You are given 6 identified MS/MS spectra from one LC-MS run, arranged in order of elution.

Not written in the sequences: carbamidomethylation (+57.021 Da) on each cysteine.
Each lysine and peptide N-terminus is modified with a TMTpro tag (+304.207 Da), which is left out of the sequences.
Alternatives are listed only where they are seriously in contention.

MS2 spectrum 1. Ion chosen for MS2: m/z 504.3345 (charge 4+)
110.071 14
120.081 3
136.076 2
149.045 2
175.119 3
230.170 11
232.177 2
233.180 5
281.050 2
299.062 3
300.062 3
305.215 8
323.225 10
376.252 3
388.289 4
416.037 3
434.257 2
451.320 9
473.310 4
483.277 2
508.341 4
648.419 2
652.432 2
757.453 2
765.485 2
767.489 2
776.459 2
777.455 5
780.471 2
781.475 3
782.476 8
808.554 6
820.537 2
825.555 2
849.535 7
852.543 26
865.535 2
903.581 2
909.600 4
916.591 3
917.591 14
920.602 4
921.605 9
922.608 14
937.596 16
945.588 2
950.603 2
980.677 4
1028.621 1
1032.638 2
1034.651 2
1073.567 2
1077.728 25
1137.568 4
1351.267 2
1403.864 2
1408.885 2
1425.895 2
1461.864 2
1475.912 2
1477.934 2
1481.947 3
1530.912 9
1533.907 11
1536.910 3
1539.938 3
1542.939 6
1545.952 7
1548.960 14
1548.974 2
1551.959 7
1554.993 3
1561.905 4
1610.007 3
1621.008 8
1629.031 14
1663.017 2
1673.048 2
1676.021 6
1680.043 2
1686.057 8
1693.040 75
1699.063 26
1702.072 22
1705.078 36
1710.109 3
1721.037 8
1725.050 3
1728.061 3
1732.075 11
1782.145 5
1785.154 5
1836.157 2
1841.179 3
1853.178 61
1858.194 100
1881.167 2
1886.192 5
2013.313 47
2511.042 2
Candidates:
1) AKEPPKK 0.90
Chemical formula: C68[13C]28H164N14[15N]8O22
Error: -0.2 ppm
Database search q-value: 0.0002
Precursor neutral mass: 2013.309 Da
Assignments:
305.215: intact tag
376.252: b1
451.320: y1
808.554: b2
909.600: a3
937.596: b3
980.677: y3
1034.651: b4
1077.728: y4

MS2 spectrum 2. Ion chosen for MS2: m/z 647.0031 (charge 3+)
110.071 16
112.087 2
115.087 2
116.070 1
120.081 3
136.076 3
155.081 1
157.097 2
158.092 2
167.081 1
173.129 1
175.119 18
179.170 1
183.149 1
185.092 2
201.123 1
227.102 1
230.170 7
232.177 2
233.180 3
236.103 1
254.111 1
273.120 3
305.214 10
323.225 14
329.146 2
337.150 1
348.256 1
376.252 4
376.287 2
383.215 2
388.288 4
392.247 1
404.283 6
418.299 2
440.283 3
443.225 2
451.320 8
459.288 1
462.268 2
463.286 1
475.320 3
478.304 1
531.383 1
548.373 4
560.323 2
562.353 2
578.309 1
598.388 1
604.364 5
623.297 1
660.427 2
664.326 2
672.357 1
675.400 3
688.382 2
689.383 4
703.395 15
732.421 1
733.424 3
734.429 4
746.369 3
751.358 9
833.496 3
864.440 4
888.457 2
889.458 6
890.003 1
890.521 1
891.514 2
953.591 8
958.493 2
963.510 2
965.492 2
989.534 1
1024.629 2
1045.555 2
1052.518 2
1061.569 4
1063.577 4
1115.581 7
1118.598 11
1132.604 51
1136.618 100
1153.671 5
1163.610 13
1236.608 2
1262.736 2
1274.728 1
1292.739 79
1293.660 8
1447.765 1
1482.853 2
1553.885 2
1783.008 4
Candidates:
1) ATPEPSSTLSSDTVSR 0.90
Chemical formula: C74[13C]7H136N20[15N]2O32
Error: +0.4 ppm
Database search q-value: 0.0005
Precursor neutral mass: 1937.987 Da
Assignments:
112.087: Imm-R-NH3
158.092: y1-NH3
175.119: y1
305.214: intact tag
348.256: a1
376.252: b1
459.288: b2-H2O
462.268: y4
664.326: y6
675.400: a4
703.395: b4
751.358: y7
864.440: y8
965.492: y9
1052.518: y10
1236.608: y12

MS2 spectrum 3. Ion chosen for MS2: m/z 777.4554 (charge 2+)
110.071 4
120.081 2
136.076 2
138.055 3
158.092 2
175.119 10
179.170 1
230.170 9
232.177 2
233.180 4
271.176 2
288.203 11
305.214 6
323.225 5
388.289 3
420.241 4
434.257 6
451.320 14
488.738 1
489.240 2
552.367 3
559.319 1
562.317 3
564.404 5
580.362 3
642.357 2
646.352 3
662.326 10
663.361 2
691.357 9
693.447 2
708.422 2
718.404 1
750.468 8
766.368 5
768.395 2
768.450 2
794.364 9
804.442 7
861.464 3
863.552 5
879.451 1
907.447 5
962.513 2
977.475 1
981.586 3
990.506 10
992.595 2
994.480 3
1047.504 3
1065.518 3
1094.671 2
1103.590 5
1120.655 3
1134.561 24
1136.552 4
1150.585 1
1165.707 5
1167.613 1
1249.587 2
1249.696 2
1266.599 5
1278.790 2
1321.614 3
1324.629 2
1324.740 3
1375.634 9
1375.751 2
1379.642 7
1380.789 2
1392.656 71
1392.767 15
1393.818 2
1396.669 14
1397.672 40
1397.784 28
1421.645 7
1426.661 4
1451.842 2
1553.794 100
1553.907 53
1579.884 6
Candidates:
1) EQELGELK 0.90
Chemical formula: C56[13C]14H118N12[15N]4O22
Error: +0.3 ppm
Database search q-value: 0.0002
Precursor neutral mass: 1552.896 Da
Assignments:
305.214: intact tag
434.257: b1
451.320: y1
562.317: b2
564.404: y2
663.361: a3
691.357: b3
693.447: y3
750.468: y4
768.450: parent-H2O^2+
804.442: b4
861.464: b5
863.552: y5
962.513: a6
990.506: b6
992.595: y6
1103.590: b7
1120.655: y7
1553.907: parent

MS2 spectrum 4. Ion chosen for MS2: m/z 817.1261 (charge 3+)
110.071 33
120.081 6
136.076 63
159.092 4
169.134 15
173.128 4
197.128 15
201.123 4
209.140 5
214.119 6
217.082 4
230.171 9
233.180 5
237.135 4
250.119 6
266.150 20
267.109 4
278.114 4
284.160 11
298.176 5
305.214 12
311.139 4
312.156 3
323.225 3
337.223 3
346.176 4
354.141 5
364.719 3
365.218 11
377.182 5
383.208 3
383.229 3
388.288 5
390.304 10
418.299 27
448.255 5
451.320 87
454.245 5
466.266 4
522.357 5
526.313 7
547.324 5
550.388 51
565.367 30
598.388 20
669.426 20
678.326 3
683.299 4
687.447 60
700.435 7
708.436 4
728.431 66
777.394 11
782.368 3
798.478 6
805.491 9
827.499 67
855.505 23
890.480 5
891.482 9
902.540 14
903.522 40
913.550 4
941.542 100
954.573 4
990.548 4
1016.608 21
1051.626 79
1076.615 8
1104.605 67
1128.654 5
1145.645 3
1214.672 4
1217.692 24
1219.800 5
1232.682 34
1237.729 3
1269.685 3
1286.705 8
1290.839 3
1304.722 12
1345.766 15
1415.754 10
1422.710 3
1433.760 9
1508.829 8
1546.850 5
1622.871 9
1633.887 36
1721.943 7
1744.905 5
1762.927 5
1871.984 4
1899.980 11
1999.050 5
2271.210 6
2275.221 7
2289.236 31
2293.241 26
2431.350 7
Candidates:
1) IFYVNYLSELSEHVK 0.99
Chemical formula: C103[13C]14H179N21[15N]4O31
Error: +0.6 ppm
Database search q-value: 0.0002
Precursor neutral mass: 2448.356 Da
Assignments:
110.071: Imm-H
120.081: Imm-F
136.076: Imm-Y
173.128: internal-LS-CO
201.123: internal-LS
209.140: internal-HV-CO
214.119: internal-VN
217.082: internal-SE
237.135: internal-HV
250.119: internal-NY-CO
267.109: internal-EH
278.114: internal-NY
305.214: intact tag
311.139: internal-FY
354.141: internal-SEH
377.182: internal-YVN
390.304: a1
418.299: b1
451.320: y1
550.388: y2
565.367: b2
687.447: y3
700.435: a3
728.431: b3
798.478: y4-H2O
827.499: b4
903.522: y5
913.550: a5
941.542: b5
1016.608: y6
1076.615: a6
1104.605: b6
1145.645: y7
1214.672: y8-H2O
1217.692: b7
1232.682: y8
1286.705: b8-H2O
1304.722: b8
1345.766: y9
1415.754: b9-H2O
1433.760: b9
1508.829: y10
1546.850: b10
1622.871: y11
1633.887: b11
1721.943: y12
1744.905: b12-H2O
1762.927: b12
1871.984: a13
1899.980: b13
1999.050: b14
Likely interfering peptide: EDEVLVNDVDLPPWAK (3+, m/z 816.45): y2 522.357, b3 678.326, y3 708.436, b4 777.394, y4 805.491, b5 890.480, y5 902.540

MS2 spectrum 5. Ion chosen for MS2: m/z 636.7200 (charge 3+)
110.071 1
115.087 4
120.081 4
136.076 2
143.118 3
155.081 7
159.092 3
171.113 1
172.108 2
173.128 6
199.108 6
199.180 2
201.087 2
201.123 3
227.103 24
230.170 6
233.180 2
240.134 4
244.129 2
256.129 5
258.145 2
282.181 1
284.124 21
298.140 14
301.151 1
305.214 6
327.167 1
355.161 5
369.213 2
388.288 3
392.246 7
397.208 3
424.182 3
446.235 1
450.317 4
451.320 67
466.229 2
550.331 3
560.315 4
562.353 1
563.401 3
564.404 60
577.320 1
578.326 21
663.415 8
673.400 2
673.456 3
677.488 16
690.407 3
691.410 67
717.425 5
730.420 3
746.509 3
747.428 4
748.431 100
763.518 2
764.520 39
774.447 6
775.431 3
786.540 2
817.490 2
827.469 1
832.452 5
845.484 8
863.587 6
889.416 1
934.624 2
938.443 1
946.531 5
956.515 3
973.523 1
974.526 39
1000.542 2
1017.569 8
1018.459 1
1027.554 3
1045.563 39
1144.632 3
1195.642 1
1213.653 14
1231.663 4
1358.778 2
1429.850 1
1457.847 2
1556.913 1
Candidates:
1) SWLGPEAVSLLK 0.99
Chemical formula: C77[13C]14H148N16[15N]4O23
Error: +0.2 ppm
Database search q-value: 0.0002
Precursor neutral mass: 1907.138 Da
Assignments:
143.118: internal-LG-CO
155.081: internal-GP
159.092: Imm-W
171.113: internal-LG
173.128: internal-SL-CO
199.108: internal-PE-CO
201.087: internal-EA
201.123: internal-SL
227.103: internal-PE
240.134: internal-AVS-H2O
258.145: internal-AVS
284.124: internal-GPE
298.140: internal-PEA
305.214: intact tag
355.161: internal-GPEA
392.246: b1
397.208: internal-LGPE
451.320: y1
550.331: a2
560.315: b2-H2O
564.404: y2
578.326: b2
663.415: a3
673.400: b3-H2O
677.488: y3
691.410: b3
730.420: b4-H2O
746.509: y4-H2O
748.431: b4
764.520: y4
817.490: a5
827.469: b5-H2O
845.484: b5
863.587: y5
934.624: y6
946.531: a6
956.515: b6-H2O
974.526: b6
1017.569: a7
1027.554: b7-H2O
1045.563: b7
1144.632: b8
1213.653: b9-H2O
1231.663: b9

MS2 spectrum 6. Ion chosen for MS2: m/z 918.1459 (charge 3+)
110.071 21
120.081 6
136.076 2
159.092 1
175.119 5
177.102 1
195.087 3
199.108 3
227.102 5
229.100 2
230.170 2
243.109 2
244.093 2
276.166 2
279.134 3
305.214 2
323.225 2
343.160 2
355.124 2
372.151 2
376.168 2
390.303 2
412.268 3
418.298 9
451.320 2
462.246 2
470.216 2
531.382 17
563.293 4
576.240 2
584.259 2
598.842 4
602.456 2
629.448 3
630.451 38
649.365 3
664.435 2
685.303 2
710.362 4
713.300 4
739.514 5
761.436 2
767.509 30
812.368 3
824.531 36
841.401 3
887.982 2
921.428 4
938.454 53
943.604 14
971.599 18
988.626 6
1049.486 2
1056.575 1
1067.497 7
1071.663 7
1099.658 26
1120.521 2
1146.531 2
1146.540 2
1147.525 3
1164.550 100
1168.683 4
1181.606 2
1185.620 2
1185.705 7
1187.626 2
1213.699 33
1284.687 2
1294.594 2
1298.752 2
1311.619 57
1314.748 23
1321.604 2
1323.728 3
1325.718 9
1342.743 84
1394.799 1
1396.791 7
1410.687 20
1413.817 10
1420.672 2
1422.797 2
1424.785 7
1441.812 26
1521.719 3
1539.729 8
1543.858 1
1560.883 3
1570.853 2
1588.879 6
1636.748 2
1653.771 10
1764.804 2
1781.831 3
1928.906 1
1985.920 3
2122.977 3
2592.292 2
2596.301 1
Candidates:
1) ILVHGFQNEVFPEPMFTWTR 0.99
Chemical formula: C124[13C]7H191N29[15N]2O32S
Error: -0.3 ppm
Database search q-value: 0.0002
Precursor neutral mass: 2751.416 Da
Assignments:
110.071: Imm-H
120.081: Imm-F
159.092: Imm-W
175.119: y1
195.087: internal-HG
199.108: internal-PE-CO
227.102: internal-PE
229.100: internal-PM
243.109: internal-QN
244.093: internal-NE
276.166: y2
305.214: intact tag
343.160: internal-NEV
372.151: internal-QNE
376.168: internal-PMF
390.303: a1
418.298: b1
462.246: y3
470.216: internal-HGFQ
531.382: b2
563.293: y4
598.842: b8-NH3^2+
602.456: a3
630.451: b3
710.362: y5
739.514: a4
767.509: b4
824.531: b5
841.401: y6
921.428: y7-NH3
938.454: y7
943.604: a6
971.599: b6
1049.486: y8-H2O
1067.497: y8
1071.663: a7
1099.658: b7
1146.540: y9-H2O
1147.525: y9-NH3
1164.550: y9
1185.705: a8
1213.699: b8
1294.594: y10-NH3
1311.619: y10
1314.748: a9
1325.718: b9-NH3
1342.743: b9
1410.687: y11
1413.817: a10
1424.785: b10-NH3
1441.812: b10
1521.719: y12-H2O
1539.729: y12
1560.883: a11
1588.879: b11
1636.748: y13-NH3
1653.771: y13
1764.804: y14-NH3
1781.831: y14
1928.906: y15
1985.920: y16
2122.977: y17

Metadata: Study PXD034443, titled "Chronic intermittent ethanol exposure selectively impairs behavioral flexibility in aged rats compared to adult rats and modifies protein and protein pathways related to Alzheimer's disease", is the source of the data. Organism: Rattus norvegicus. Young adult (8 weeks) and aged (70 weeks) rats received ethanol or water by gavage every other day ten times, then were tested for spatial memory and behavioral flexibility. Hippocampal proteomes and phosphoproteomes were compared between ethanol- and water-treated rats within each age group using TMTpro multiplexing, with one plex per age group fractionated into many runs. Recorded for this sample: material: hippocampus; time: young adult (8 weeks old at start); tmt mix: ethanol gavage and water gavage rats; fraction: 16. Digested with trypsin. These spectra were measured on Q Exactive HF.